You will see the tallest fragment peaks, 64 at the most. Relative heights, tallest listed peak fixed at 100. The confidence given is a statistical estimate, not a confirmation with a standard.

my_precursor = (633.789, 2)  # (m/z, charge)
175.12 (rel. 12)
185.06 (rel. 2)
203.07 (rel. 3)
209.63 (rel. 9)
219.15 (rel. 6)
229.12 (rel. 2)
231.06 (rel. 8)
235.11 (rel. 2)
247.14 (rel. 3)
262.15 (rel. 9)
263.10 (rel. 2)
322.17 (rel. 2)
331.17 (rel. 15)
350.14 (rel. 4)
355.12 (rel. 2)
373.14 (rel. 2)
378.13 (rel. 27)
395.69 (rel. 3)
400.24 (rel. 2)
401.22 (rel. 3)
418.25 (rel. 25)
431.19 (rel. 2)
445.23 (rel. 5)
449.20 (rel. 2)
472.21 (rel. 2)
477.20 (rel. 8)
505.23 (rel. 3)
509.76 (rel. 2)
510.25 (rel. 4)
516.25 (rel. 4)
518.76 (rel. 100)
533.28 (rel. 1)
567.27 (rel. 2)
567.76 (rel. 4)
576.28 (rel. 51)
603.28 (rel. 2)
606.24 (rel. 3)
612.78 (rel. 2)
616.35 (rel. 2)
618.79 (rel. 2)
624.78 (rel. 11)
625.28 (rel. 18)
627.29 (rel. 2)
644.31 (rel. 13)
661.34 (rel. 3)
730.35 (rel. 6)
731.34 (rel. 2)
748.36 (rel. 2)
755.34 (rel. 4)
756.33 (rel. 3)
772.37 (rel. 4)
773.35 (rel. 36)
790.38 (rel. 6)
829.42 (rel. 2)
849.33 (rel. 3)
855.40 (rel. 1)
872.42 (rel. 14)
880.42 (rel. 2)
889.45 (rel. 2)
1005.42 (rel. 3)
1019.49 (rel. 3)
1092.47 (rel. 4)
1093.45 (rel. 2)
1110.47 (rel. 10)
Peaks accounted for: y1 = 175.12; a2 = 203.07; int FV-CO = 219.15; int VE = 229.12; b2 = 231.06; int DF-CO = 235.11; int FV = 247.14; y2 = 262.15; int DF = 263.10; y5-H2O^2 = 322.17; y5^2 = 331.17; a3 = 350.14; int EQD-H2O = 355.12; int EQD = 373.14; b3 = 378.13; y6^2 = 395.69; y3-H2O = 400.24; y3-NH3 = 401.22; y3 = 418.25; y7^2 = 445.23; a4 = 449.20; int VEQD = 472.21; b4 = 477.20; y8-H2O^2 = 509.76; y8-NH3^2 = 510.25; y4-NH3 = 516.25; y8^2 = 518.76; y4 = 533.28; y9-H2O^2 = 567.27; y9-NH3^2 = 567.76; y9^2 = 576.28; b5 = 606.24; prec-H2O^2 = 624.78; prec-NH3^2 = 625.28; y5-NH3 = 644.31; y5 = 661.34; y6-H2O = 772.37; y6-NH3 = 773.35; y6 = 790.38; b7 = 849.33; y7-NH3 = 872.42; y7 = 889.45; b8 = 1005.42; y8-NH3 = 1019.49; b9 = 1092.47
Shortlist:
- DDFVEQDRSR (99%)
Mods: none
Molecular formula: C51H79N17O21
Calculated mass: 1265.5636 Da
Share of listed intensity explained: 88%
Bonds covered: 9 of 9
Precursor neutral mass: 1265.563 Da
Stretches of unproven order: none

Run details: In terms of species, the sample is from Nicotiana benthamiana. Cleavage enzyme: trypsin. Spectra were recorded on Q Exactive using HCD fragmentation.